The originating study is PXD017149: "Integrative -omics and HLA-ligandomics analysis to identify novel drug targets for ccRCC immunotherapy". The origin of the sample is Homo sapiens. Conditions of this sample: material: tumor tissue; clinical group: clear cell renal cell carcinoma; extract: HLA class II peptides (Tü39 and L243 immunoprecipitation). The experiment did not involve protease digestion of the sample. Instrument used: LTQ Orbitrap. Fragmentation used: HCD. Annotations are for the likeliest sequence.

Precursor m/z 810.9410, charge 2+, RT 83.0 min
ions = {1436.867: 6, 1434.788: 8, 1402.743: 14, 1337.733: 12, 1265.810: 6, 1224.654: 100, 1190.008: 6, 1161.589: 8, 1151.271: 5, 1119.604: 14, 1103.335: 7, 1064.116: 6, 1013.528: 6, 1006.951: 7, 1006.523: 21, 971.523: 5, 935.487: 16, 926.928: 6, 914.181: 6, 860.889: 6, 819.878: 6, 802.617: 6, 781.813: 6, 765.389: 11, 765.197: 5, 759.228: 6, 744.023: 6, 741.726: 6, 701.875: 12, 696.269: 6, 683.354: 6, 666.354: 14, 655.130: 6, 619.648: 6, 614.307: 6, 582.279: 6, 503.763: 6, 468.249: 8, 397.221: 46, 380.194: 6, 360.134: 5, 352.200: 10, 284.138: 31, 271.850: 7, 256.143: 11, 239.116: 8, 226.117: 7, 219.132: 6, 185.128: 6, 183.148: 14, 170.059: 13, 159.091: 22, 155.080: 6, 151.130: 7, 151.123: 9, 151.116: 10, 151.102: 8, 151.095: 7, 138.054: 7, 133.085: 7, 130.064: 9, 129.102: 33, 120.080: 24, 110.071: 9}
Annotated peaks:
y2 219.132
y12 1224.654
y13 1337.733
y14 1434.788
b2 284.138
b3 397.221
b10 1161.589
b12 2+ 666.354
b13 1402.743
b13 2+ 701.875
a2 256.143
W immonium 159.091
Candidates:
- WPIPGERIPDVAALS 0.90
PTMs: none
Monoisotopic mass: 1619.8671 Da
Precursor error: +0.2 ppm
Share of listed intensity explained: 39%
Bonds covered: 6 of 14
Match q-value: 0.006
Protein match: Renin receptor (ATP6AP2, O75787)
Organism: Homo sapiens